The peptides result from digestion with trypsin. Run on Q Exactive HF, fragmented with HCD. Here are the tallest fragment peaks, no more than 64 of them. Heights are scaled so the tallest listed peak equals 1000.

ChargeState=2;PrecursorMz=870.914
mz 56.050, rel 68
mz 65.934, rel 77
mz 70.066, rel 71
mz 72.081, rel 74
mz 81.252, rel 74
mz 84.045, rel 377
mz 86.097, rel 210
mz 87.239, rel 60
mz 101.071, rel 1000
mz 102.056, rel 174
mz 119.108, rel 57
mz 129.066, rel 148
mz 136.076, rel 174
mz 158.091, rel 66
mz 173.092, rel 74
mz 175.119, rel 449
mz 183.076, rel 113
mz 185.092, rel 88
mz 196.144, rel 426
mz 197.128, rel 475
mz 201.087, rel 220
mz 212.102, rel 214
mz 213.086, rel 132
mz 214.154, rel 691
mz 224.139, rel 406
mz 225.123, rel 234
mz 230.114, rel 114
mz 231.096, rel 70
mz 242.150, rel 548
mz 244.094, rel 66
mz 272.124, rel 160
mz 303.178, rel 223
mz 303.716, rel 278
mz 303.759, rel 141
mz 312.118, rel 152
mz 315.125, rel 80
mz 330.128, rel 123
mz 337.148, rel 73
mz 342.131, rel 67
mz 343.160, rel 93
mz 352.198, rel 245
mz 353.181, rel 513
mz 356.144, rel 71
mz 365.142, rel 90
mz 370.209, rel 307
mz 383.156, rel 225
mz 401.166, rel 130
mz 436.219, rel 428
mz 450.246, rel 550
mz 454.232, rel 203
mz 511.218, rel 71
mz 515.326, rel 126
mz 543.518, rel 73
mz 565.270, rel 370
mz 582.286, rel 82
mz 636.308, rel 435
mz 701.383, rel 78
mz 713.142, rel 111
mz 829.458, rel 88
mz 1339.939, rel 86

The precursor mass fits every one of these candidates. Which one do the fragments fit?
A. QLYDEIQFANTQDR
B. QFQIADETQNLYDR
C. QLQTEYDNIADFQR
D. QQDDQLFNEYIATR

Answer: C

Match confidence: confident
Peaks accounted for: y1 +R at 175.119, y2 +Q at 303.178, y3 +F at 450.246, y4 +D at 565.270, y5 +A at 636.308, b2 +QL at 242.150, b3 +Q at 370.209, y1-NH3 at 158.091, b2-H2O at 224.139, b2-NH3 at 225.123, b3-H2O at 352.198, b3-NH3 at 353.181, b4-NH3 at 454.232, b5-H2O at 582.286, a1 at 101.071, a2 at 214.154, QT-H2O internal at 212.102, TE-H2O internal at 213.086, QT internal at 230.114, TE internal at 231.096, DNI internal at 343.160, E-H2O immonium at 84.045, L/I immonium at 86.097, E immonium at 102.056, Y immonium at 136.076